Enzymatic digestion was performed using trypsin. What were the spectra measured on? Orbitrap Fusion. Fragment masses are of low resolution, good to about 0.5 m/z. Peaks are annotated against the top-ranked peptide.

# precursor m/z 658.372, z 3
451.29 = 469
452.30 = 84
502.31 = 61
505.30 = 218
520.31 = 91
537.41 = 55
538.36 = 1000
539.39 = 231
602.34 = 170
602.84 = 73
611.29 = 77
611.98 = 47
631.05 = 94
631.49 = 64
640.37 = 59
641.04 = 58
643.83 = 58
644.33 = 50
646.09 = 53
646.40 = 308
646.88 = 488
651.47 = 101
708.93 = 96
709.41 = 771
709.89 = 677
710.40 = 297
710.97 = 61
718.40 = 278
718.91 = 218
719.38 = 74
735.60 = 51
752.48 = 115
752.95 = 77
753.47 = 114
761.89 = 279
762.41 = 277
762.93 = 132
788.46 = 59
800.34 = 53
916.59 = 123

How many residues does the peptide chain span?
12 residues in total.

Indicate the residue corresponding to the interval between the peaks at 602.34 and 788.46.
A residue mass of 186.08, that of tryptophan (W), matches the observed gap of 186.12.

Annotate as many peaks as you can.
{"y1": 451.29, "y1 isotope": 452.30, "b2": 505.30, "y2-H2O or y7-H2O(2+)": 520.31, "y2": 538.36, "y2 isotope": 539.39, "b3": 602.34, "b8(2+)": 611.29, "y3": 651.47, "b10-H2O(2+)": 709.41, "b10(2+)": 718.40, "y4": 752.48, "b11-H2O(2+)": 752.95, "b11(2+)": 761.89, "b4": 788.46, "b5": 916.59}

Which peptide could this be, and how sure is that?
1. [TMTpro]-TVPWQGTM[Oxidation]TLSK[TMTpro] | 99%

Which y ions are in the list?
y1, y2, y3 and y4.

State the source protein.
Cystatin-C (CST3, O19092), residues 129 to 140; it is shared, with other genes numbering 1.